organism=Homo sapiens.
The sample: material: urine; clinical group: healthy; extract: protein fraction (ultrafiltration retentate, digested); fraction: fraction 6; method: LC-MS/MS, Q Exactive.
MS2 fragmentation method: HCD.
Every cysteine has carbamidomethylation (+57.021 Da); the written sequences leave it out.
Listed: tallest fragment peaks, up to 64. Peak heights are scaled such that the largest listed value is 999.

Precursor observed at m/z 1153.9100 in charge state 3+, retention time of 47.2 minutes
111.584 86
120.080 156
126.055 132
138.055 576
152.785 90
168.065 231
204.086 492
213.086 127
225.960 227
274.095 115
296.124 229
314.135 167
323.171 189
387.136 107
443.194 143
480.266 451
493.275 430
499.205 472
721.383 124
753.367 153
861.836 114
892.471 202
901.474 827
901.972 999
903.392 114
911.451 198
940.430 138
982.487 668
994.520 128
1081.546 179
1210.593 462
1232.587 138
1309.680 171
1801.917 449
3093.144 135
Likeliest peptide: CPETLN(+0.98)GLAQFPDTLPGPAGLVEVAGTCLPHAR
Estimated confidence: low
Close rivals: CPETLNGLAQFPDTLPGPAGLVEVAGTCLPHAR selected as M+1 [low]; CPETLNGLAQ(+0.98)FPDTLPGPAGLVEVAGTCLPHAR [very low]
Protein: Ephrin type-A receptor 1 (EPHA1, P21709) | Protein's organism: Homo sapiens
Annotated peaks, taking the likeliest candidate: 120.080 = imm. F; 213.086 = int PD; 296.124 = int PDT-H2O; 314.135 = int PDT; 323.171 = int PGPA; 387.136 = b3; 480.266 = y4; 493.275 = int PGPAGL; 892.471 = y18-H2O++; 901.474 = y18++; 901.972 = y18++ M+1; 911.451 = y8; 982.487 = y9; 1081.546 = y10; 1210.593 = y11; 1309.680 = y12; 1801.917 = y18